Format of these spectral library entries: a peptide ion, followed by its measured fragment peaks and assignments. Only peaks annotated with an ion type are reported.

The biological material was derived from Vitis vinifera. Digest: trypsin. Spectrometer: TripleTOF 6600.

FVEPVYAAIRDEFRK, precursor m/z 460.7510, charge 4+
136.077[1000] <imm Y>
120.080[924] <imm F>
634.840[870] <y10++>
553.311[864] <y9++>
517.795[564] <y8++>
219.150[440] <a2>
247.144[210] <b2>
473.239[210] <b4>
572.302[210] <b5>
473.257[159] <y7-H2O++>
482.277[159] <y7++>
488.932[159] <y12+++>
489.262[159] <y12+++ M+1>
209.091[109] <EP-H2O internal>
227.105[109] <EP internal>
376.190[109] <b3>
684.374[109] <y11++>
735.369[109] <b6>
199.106[59] <EP-CO internal>
229.118[59] <VE internal>
326.174[59] <VEP internal>
Match probability: 99%

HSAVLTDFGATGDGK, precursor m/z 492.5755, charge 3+
120.080[1000] <imm F>
605.288[659] <y7>
724.354[555] <b7>
395.203[326] <b4>
477.225[308] <y5>
508.288[278] <b5>
548.257[230] <y6>
752.361[206] <y8>
204.131[195] <y2>
129.102[177] <y1-H2O>
376.181[160] <y4>
591.318[121] <b6-H2O>
609.327[116] <b6>
867.389[110] <y9>
459.233[96] <y5-H2O>
225.100[93] <b2>
110.072[85] <imm H>
353.681[70] <b7-H2O++>
217.081[69] <TD internal>
706.344[68] <b7-H2O>
Match probability: 99%

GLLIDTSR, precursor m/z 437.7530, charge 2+
591.308[1000] <y5>
478.224[990] <y4>
704.391[585] <y6>
143.117[570] <a2>
171.112[406] <b2>
284.195[387] <b3>
363.196[268] <y3>
199.179[265] <LL-CO internal>
352.699[188] <y6++>
175.117[140] <y1>
428.745[98] <precursor-H2O++>
227.174[97] <LL internal>
397.282[39] <b4>
369.286[38] <a4>
460.214[38] <y4-H2O>
158.091[28] <y1-NH3>
Match probability: 99%

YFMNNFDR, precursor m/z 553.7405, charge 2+
136.074[1000] <imm Y>
796.334[420] <y6>
283.146[353] <a2>
120.077[348] <imm F>
665.291[128] <y5>
311.138[87] <b2>
551.251[87] <y4>
943.406[87] <y7>
175.111[54] <y1>
137.081[47] <imm Y M+1>
158.092[47] <y1-NH3>
Match probability: 99%